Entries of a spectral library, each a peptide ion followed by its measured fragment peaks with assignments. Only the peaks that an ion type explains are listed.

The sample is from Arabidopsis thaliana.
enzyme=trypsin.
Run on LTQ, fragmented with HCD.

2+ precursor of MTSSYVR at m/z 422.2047
104.053   50 (imm M) | 136.076   66 (imm Y) | 158.092   14 (y1-NH3+) | 175.119   100 (y1+) | 205.099   30 (a2+) | 257.160   14 (y2-NH3+) | 524.283   10 (y4+) | 611.313   53 (y5+) |
712.361   35 (y6+)
Confidence: probable

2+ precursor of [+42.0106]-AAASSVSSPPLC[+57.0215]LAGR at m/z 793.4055
175.119   19 (y1+) | 185.092   53 (b2+) | 212.103   8 (internal-AAS-H2O) | 228.135   17 (a3+) | 230.113   7 (internal-AAS) | 232.140   10 (y2+) | 256.128   100 (b3+) | 303.177   7 (y3+) |
315.167   11 (a4+) | 325.150   20 (b4-H2O+) | 343.160   37 (b4+) | 412.181   52 (b5-H2O+) | 430.189   7 (b5+) | 442.245   14 (y8++) | 511.251   38 (b6-H2O+) | 598.282   9 (b7-H2O+) |
786.428   7 (y7+) | 883.480   88 (y8+) | 970.512   29 (y9+) | 1057.544   72 (y10+) | 1156.615   17 (y11+) | 1243.640   11 (y12+)
Confidence: confident

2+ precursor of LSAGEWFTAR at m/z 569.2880
101.071   17 (internal-AG-CO) | 102.055   19 (imm E) | 120.081   86 (imm F) | 129.066   19 (internal-AG) | 131.081   22 (internal-SA-CO) | 159.076   23 (internal-SA) | 159.091   36 (imm W) | 173.128   96 (a2+) |
175.119   62 (y1+) | 183.112   71 (b2-H2O+) | 187.071   19 (internal-GE) | 201.123   80 (b2+) | 216.099   14 (internal-SAG) | 246.155   13 (y2+) | 254.150   29 (b3-H2O+) | 258.107   14 (internal-AGE) |
329.183   13 (b4+) | 345.139   12 (internal-SAGE) | 347.204   27 (y3+) | 494.272   55 (y4+) | 680.349   89 (y5+) | 809.393   22 (y6+) | 866.415   85 (y7+) | 937.452   100 (y8+) |
1024.483   78 (y9+)
Confidence: confident

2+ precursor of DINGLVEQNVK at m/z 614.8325
101.071   34 (imm Q) | 129.102   34 (y1-H2O+) | 130.086   16 (y1-NH3+) | 147.113   32 (y1+) | 201.123   100 (a2+) | 229.118   24 (b2+) | 285.156   16 (internal-ING) | 360.224   11 (y3+) |
400.181   15 (b4+) | 488.284   12 (y4+) | 617.326   22 (y5+) | 716.393   41 (y6+) | 886.498   13 (y8+) | 983.519   8 (y9-NH3+) | 1000.542   17 (y9+)
Confidence: confident